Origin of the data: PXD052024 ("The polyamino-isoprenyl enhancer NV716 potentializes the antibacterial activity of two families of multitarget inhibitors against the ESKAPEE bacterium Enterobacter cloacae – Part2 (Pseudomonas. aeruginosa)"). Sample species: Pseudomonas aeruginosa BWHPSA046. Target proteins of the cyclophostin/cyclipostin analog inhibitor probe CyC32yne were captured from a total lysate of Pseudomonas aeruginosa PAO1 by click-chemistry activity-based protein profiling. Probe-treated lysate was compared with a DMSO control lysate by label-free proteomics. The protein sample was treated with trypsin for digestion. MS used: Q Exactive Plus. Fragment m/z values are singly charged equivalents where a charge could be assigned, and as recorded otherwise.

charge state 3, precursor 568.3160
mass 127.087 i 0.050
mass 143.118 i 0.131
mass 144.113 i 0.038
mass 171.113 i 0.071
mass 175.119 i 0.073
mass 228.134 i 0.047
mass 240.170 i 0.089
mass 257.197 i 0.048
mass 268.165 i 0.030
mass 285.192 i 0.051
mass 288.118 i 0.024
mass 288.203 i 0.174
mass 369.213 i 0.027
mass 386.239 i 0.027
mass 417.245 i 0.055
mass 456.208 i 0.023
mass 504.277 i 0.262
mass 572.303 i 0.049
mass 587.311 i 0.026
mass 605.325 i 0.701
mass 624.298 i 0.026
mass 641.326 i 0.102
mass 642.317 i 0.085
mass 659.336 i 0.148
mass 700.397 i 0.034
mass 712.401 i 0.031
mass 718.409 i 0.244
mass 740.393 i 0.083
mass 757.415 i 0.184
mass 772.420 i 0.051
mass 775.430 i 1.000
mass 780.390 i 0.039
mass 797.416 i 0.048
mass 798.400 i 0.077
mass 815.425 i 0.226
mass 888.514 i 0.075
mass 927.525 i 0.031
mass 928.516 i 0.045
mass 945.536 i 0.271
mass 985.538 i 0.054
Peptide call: (carb)-KITADSVGLGLTSELR
Probability: 90%
Elemental formula: C72H127N21O26
Calculated mass: 1701.9261 Da
Precursor mass error: +0.0 ppm
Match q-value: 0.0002
Protein match: Arginine deiminase (arcA, P13981)
Protein positions: 93-108
Protein's organism: Pseudomonas aeruginosa
Peak identities:
mass 127.087 i 0.050 annotation unknown
mass 143.118 i 0.131 annotation int GL-CO
mass 144.113 i 0.038 annotation a1
mass 171.113 i 0.071 annotation int GL
mass 175.119 i 0.073 annotation y1
mass 228.134 i 0.047 annotation int GLG
mass 240.170 i 0.089 annotation unknown
mass 257.197 i 0.048 annotation a2
mass 268.165 i 0.030 annotation b2-NH3
mass 285.192 i 0.051 annotation b2
mass 288.118 i 0.024 annotation int TAD
mass 288.203 i 0.174 annotation y2
mass 369.213 i 0.027 annotation b3-NH3
mass 386.239 i 0.027 annotation b3
mass 417.245 i 0.055 annotation y3
mass 456.208 i 0.023 annotation unknown
mass 504.277 i 0.262 annotation y4
mass 572.303 i 0.049 annotation b5
mass 587.311 i 0.026 annotation y5-H2O
mass 605.325 i 0.701 annotation y5
mass 624.298 i 0.026 annotation unknown
mass 641.326 i 0.102 annotation b6-H2O
mass 642.317 i 0.085 annotation unknown
mass 659.336 i 0.148 annotation b6
mass 700.397 i 0.034 annotation y6-H2O
mass 712.401 i 0.031 annotation unknown
mass 718.409 i 0.244 annotation y6
mass 740.393 i 0.083 annotation b7-H2O
mass 757.415 i 0.184 annotation y7-H2O
mass 772.420 i 0.051 annotation unknown
mass 775.430 i 1.000 annotation y7
mass 780.390 i 0.039 annotation unknown
mass 797.416 i 0.048 annotation b8-H2O
mass 798.400 i 0.077 annotation b8-NH3
mass 815.425 i 0.226 annotation b8
mass 888.514 i 0.075 annotation y8
mass 927.525 i 0.031 annotation y9-H2O
mass 928.516 i 0.045 annotation b9
mass 945.536 i 0.271 annotation y9
mass 985.538 i 0.054 annotation b10